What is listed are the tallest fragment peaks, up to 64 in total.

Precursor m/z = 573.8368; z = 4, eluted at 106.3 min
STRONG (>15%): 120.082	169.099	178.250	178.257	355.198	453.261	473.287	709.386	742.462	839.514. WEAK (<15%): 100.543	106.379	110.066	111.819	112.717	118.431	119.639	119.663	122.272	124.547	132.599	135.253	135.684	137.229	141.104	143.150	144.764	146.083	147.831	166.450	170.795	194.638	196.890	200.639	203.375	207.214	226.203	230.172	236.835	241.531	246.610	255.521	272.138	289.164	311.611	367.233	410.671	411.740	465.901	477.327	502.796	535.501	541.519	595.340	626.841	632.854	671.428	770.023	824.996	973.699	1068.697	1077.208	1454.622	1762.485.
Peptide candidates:
1. (tmt)-HVENITVNFGLPAVVAINR [99%]
Molecular formula: C101[13C]4H171N28[15N]O28
Calculated monoisotopic mass: 2291.2953 Da
Bond coverage: 9 of 18
Protein match: Formate--tetrahydrofolate ligase 2 (fhs2, Q24ZZ8)
Precursor neutral mass: 2291.318 Da
Ions assigned: F immonium 120.082, cleaved tag 230.172, y2-NH3+ 272.138, y2+ 289.164, b4++ 355.198, b1+ 367.233, b5++ 411.740, b6-H2O++ 453.261, y4+ 473.287, b7-H2O++ 502.796, b3+ 595.340, y6+ 671.428, b4+ 709.386, y7+ 742.462, y8+ 839.514

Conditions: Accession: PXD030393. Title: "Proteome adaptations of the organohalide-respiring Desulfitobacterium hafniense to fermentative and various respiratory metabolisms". The sample was obtained from Desulfitobacterium hafniense DCB-2. Recorded for this sample: strain: DCB-2; material: cells; extract: OFF-Gel peptide fraction; fraction: 09. The protease here was trypsin. Instrument: Orbitrap Fusion Lumos (fragmentation by HCD).